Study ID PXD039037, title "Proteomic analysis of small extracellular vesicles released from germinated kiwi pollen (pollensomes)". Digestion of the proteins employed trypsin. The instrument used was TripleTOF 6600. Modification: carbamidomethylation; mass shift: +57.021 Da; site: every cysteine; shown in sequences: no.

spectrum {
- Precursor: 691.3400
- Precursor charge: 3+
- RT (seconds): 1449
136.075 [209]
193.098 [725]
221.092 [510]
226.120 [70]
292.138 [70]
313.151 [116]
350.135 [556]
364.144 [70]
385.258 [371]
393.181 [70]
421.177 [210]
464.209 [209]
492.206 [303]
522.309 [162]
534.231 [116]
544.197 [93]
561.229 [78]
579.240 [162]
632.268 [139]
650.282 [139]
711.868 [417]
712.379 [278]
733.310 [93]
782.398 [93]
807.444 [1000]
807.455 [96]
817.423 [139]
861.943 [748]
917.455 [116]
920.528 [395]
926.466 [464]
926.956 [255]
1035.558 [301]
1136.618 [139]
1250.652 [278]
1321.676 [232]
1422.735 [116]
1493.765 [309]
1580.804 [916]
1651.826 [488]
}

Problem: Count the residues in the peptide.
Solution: Number of residues: 20.

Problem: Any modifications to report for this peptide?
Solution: The answer is no.

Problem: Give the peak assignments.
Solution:
385.26	y3+
522.31	y4+
807.44	y7+
920.53	y8+
1035.56	y9+
1136.62	y10+
1250.65	y11+
1321.68	y12+
1422.74	y13+
711.87	y13++
1493.77	y14+
1580.80	y15+
1651.83	y16+
861.94	y17++
926.47	y18++
221.09	b2+
350.14	b3+
421.18	b4+
492.21	b5+
579.24	b6+
650.28	b7+
782.40	y15-NH3++
817.42	y16-H2O++
917.46	y18-H2O++
561.23	b6-H2O+
632.27	b7-H2O+
733.31	b8-H2O+
193.10	a2+
136.08	imm Y

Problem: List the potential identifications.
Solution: GYEAASATANTDLPSTHPIR
Confidence in the match: very strong

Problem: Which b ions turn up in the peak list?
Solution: b2, b3, b4, b5, b6 and b7.

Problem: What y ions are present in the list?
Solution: y3, y4, y7, y8, y9, y10, y11, y12, y13, y14, y15, y16, y17 and y18.